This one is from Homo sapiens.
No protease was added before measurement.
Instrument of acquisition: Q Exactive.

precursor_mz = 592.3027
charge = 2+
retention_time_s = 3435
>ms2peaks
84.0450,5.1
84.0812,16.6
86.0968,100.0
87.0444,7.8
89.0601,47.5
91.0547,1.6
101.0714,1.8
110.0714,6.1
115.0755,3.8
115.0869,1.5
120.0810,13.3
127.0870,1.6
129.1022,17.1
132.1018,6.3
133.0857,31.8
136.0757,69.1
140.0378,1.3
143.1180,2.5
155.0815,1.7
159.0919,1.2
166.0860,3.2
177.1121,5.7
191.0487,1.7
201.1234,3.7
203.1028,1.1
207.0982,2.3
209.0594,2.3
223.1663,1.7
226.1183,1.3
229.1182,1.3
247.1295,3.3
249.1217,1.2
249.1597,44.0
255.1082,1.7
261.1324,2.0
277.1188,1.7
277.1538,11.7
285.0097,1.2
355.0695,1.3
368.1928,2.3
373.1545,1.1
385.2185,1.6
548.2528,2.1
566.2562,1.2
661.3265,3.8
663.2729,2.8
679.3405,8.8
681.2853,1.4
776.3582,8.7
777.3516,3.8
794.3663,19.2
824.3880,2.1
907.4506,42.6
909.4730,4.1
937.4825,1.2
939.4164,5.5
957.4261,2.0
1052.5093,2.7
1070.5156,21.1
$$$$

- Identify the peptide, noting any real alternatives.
  IYIDRFEDL - 0.99

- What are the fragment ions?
  E-H2O immonium (84.0450); L/I immonium (86.0968); F immonium (120.0810); y_1 (132.1018); Y immonium (136.0757); y_2-H2O (229.1182); y_2 (247.1295); int FE-CO (249.1217); a_2 (249.1597); int FE (277.1188); b_2 (277.1538); int IDR (385.2185); y_5-H2O (661.3265); y_5 (679.3405); y_6-H2O (776.3582); y_6 (794.3663); y_7 (907.4506); b_7 (937.4825); b_8 (1052.5093); y_8 (1070.5156)

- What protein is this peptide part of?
  ARL14 effector protein (ARL14EP, Q8N8R7), residues 63 to 71.

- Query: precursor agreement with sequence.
  Referenced to the computed m/z of 592.3033, the error is -1.0 ppm.

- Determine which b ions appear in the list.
  b2, b7 and b8.